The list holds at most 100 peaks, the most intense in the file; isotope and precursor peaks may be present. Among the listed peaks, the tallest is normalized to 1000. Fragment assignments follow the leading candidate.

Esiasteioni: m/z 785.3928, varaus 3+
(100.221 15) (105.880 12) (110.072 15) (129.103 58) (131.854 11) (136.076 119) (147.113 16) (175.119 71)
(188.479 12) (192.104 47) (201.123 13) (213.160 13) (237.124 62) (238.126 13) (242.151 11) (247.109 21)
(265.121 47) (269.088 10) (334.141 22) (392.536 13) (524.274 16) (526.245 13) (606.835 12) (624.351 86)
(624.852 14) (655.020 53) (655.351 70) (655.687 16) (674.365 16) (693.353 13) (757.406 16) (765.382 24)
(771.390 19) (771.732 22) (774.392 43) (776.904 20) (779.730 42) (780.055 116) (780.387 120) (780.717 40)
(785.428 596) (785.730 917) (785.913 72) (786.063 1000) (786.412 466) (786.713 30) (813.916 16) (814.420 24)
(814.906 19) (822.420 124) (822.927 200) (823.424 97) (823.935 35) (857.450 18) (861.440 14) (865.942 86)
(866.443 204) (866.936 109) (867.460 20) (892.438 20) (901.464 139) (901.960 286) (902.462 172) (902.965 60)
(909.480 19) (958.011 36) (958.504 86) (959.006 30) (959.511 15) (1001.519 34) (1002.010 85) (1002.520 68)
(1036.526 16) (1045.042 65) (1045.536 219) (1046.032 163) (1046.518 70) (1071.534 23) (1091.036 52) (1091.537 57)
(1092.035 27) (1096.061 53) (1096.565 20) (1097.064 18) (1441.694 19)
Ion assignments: 175.12 is y1, 765.38 is y7, 674.37 is y12^2, 774.39 is y14^2, 822.93 is y15^2, 866.44 is y16^2, 901.96 is y17^2, 958.50 is y18^2, 1002.01 is y19^2, 1045.54 is y20^2, 1096.06 is y21^2, 265.12 is b2, 1001.52 is y9-NH3, 813.92 is y15-H2O^2, 814.42 is y15-NH3^2, 857.45 is y16-H2O^2, 1036.53 is y20-H2O^2, 247.11 is b2-H2O, 334.14 is b3-H2O, 237.12 is a2, 779.73 is precursor-NH3^3, 136.08 is Imm-Y, 238.13 is a2 isotope, 823.42 is y15^2 isotope, 902.46 is y17^2 isotope, 902.97 is y17^2 2nd isotope, 959.01 is y18^2 isotope, 959.51 is y18^2 2nd isotope, 1002.52 is y19^2 isotope, 1046.03 is y20^2 isotope, 1096.57 is y21^2 isotope, 1097.06 is y21^2 2nd isotope
Proposed peptide: YTSSLASPAELSQ(+0.98)RPMGTGPFR (0.85)
Molecular formula: C102H160N28O34S
Theoretical neutral mass: 2353.1372 Da
Precursor error: +8.2 ppm
Intensity explained: 33%
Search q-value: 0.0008
Protein match: Periplasmic dipeptide transport protein (DEACI_3319, A0A8S0X6L4)
Protein positions: 207-228
Species: Acididesulfobacillus acetoxydans
Order taken from the database: A9-E10, L11-P15, M16-F21

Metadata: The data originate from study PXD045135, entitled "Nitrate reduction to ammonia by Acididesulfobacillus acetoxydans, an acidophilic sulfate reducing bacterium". The sample derives from Acididesulfobacillus acetoxydans. The sample: strain: DSM 29876; material: cells; medium: anoxic basal medium with glycerol and yeast extract; time: mid-exponential phase; treatment: nitrate as electron acceptor (20 mM nitrate). The protease here was trypsin. For these measurements the instrument was Orbitrap Exploris 480 and fragmentation was done by HCD.